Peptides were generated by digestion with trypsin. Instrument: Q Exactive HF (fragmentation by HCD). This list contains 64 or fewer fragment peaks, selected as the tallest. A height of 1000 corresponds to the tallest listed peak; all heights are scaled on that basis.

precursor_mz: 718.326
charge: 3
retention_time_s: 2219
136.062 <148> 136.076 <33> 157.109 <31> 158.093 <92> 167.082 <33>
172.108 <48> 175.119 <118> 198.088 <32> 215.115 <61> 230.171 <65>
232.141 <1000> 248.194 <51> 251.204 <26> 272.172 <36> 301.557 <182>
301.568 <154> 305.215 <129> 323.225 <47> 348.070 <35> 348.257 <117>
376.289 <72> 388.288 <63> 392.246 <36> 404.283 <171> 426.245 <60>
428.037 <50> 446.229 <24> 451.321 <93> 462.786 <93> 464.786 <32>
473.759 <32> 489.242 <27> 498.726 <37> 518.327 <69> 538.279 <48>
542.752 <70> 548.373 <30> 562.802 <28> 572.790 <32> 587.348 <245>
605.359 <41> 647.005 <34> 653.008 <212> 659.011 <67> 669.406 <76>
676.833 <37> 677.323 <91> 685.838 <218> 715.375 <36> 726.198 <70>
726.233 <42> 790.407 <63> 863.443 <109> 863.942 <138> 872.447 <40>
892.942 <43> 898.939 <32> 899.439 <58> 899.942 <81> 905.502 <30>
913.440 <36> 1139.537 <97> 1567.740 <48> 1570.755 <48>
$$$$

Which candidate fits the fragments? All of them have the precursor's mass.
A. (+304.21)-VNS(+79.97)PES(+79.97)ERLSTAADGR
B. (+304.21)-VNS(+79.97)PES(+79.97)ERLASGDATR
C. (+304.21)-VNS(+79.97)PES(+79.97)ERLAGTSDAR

Answer: A, (+304.21)-VNS(+79.97)PES(+79.97)ERLSTAADGR. Count the b and y ions that match: 9 for A, 7 for B and 7 for C.

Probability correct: 99%
Ions assigned: {"y2": 232.141, "b3-H3PO4": 587.348, "y13-H3PO4++": 685.838, "b1": 404.283, "intact tag": 305.215, "y1": 175.119, "y1-NH3": 158.093, "y7": 677.323, "a1": 376.289, "b2": 518.327, "y8": 790.407, "y2-NH3": 215.115, "y10++": 538.279, "y9++": 473.759, "y11-H3PO4++": 572.790, "y1-H2O": 157.109, "y5": 489.242}